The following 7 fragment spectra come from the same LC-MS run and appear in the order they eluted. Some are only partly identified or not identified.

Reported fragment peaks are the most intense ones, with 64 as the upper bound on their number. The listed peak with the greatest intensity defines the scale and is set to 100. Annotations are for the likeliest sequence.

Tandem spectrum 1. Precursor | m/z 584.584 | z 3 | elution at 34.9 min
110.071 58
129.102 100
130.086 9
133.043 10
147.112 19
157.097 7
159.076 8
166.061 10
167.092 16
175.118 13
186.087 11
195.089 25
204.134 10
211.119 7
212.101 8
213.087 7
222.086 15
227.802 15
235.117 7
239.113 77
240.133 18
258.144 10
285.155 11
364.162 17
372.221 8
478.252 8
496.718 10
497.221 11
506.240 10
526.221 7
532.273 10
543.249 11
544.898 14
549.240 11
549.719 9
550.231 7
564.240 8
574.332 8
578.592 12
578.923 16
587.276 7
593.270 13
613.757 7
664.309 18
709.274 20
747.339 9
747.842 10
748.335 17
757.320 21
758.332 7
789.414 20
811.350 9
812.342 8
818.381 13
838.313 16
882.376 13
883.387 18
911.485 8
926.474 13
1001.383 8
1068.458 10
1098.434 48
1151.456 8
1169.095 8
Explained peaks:
129.102 y1-H2O
239.113 b2
110.071 immonium H
1098.434 y9
757.320 y13 2+
709.274 y6
147.112 y1
364.162 y3
578.923 precursor-H2O 3+ 13C
838.313 y7
578.592 precursor-H2O 3+
549.240 y5
133.043 immonium C(cam)
204.134 y2
549.719 y9 2+
130.086 y1-NH3
1001.383 y8
526.221 b5
211.119 a2
613.757 y10 2+
Top hit: THTGEKPYEC(cam)GQC(cam)GK (confidence 99%)
Modifications: carbamidomethylation on C10 and carbamidomethylation on C13 | Organism: Mus musculus | Observed mass: 1750.730 Da
Likely co-fragmented peptide: VGQAM(ox)ASTEEK (2+), giving b2 157.097, b3 285.155, y4 506.240, y6 664.309, y7 811.350, y8 882.376

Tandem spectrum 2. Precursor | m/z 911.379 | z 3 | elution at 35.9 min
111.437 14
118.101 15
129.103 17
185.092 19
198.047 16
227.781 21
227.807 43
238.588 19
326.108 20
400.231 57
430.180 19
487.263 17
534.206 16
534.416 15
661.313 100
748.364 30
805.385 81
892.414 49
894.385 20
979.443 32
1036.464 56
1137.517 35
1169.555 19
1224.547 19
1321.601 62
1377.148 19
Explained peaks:
805.385 y9
1321.601 y15
400.231 y4
1036.464 y12
892.414 y10
1137.517 y13
979.443 y11
748.364 y8
326.108 b5-NH3
185.092 internal SP
1224.547 y14
487.263 y5
Top hit: GGGGNSSSSGSGSGSGSGSPSTGSSGSSSSPGAR (confidence 90%)
Modifications: none | Organism: Mus musculus | Observed mass: 2731.115 Da

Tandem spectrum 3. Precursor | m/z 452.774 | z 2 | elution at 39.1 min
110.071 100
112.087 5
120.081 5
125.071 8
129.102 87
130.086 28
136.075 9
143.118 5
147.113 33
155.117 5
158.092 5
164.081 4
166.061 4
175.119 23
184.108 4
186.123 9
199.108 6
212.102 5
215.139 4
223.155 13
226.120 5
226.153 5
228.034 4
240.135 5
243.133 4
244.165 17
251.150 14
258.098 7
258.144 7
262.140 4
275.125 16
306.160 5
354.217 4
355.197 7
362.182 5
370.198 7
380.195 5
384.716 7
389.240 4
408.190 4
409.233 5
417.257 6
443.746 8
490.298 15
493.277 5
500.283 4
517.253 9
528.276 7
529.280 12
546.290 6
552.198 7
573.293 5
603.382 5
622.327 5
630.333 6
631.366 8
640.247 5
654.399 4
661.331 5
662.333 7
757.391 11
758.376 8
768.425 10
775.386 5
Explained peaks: nothing assigned
Top hit: no confident match
Observed mass: 903.533 Da

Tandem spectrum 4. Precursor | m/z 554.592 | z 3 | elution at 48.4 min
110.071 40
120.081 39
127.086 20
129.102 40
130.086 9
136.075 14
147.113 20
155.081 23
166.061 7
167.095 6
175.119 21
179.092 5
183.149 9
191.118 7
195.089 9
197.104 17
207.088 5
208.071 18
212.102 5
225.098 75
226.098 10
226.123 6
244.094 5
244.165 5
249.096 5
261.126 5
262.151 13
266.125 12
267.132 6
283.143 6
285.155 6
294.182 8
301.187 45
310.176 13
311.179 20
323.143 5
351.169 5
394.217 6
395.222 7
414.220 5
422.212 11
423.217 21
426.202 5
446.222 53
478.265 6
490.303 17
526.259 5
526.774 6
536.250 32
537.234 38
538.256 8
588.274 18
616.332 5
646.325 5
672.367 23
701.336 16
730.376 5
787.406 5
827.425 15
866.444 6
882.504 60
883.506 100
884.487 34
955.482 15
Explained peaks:
110.071 immonium H
120.081 immonium F
175.119 y1
588.274 y5
262.151 y2
191.118 a2
787.406 y7
Top hit: FAEEHNFAKPNDSR (confidence 90%)
Modifications: none | Organism: Mus musculus | Observed mass: 1660.754 Da

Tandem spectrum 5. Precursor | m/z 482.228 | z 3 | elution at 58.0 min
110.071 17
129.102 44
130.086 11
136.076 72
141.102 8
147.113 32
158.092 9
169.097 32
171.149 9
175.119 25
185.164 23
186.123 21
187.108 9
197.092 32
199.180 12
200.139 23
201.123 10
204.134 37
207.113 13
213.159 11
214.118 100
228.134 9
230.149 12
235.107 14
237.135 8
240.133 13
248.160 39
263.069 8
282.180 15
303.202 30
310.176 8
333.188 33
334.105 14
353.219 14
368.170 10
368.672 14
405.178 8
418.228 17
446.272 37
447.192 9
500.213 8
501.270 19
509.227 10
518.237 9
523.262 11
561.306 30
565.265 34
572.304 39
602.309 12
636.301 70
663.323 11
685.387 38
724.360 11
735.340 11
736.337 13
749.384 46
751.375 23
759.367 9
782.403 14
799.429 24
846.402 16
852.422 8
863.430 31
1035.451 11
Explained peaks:
136.076 immonium Y
446.272 y4
333.188 y3
175.119 y1
240.133 b2-H2O
230.149 a2
724.360 y6
158.092 y1-NH3
Top hit: KEYNADYDLSAR (confidence 80%) or EKYNADYDLSAR (confidence 10%)
Another sequence also explains some of the peaks.
Observed mass: 1443.662 Da
Likely co-fragmented peptide: VNLAM(ox)DVGK (2+), giving y1 147.113, y2 204.134, b2 214.118, y3 303.202, y4 418.228, y5 565.265, y6 636.301, y7 749.384, b7 759.367, y8 863.430

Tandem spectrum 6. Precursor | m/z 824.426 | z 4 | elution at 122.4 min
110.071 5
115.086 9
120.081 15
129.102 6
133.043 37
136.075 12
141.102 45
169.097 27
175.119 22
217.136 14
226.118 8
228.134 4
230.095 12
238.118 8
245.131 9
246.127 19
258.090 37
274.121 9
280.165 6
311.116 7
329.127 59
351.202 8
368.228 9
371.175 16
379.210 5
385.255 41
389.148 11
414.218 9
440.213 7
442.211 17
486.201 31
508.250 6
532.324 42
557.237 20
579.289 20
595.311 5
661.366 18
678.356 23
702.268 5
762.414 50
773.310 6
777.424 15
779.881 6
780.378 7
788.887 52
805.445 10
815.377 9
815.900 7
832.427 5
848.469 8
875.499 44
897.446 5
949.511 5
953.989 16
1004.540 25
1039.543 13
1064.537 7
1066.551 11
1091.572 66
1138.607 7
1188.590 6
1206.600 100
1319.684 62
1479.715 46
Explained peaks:
678.356 y6
175.119 y1
579.289 y5
953.989 b16 2+
777.424 y7
120.081 immonium F
217.136 a2
1066.551 b18 2+
245.131 b2
848.469 y8
780.378 b13-NH3 2+ 13C
1064.537 y10
779.881 b13-NH3 2+
508.250 y4
379.210 y3
110.071 immonium H
897.446 b15 2+
949.511 y9
Top hit: MLLDLSEEHKEHLAFLPQVDTAVVAEFGR (confidence 90%)
Modifications: none | Organism: Mus musculus | Observed mass: 3293.675 Da

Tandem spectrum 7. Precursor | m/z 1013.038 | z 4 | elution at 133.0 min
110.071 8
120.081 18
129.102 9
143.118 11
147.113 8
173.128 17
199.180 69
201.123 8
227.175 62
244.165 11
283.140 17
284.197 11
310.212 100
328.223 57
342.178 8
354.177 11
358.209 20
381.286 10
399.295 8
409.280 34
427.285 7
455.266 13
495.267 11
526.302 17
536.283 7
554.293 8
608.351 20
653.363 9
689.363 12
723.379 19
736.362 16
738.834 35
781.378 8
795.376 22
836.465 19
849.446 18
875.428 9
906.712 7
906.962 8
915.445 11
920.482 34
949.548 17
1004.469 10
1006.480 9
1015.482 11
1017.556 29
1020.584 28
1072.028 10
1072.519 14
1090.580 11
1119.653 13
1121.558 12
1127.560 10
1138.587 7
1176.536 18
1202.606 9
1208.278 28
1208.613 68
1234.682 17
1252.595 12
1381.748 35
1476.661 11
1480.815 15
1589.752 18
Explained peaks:
310.212 b3-H2O
199.180 a2
1208.613 y34 3+ 13C
227.175 b2
328.223 b3
1381.748 y12
409.280 b4-H2O
1017.556 y19 2+
1208.278 y34 3+
1020.584 y9
358.209 y3
608.351 y5
723.379 y6
836.465 y7
120.081 immonium F
526.302 internal PPFLA
949.548 y8
1234.682 y11
173.128 internal TV-CO
283.140 internal PGQ
1480.815 y13
1119.653 y10
455.266 internal PPFL
689.363 internal PPFLAY
354.177 internal PGQA
284.197 internal VAL
495.267 y4
244.165 y2
129.102 y1-H2O
110.071 immonium H
201.123 internal TV
147.113 y1
554.293 internal PGQASL
Top hit: IITVPPFLAYGEEGDGKDIPGQASLVFDVALLDLHNPK (confidence 90%)
Modifications: none | Organism: Mus musculus | Observed mass: 4048.123 Da

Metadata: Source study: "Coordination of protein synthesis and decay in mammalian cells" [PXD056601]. Material from Mus musculus was analysed. Digestion was done with trypsin. Run on Orbitrap Exploris 480, fragmented with HCD.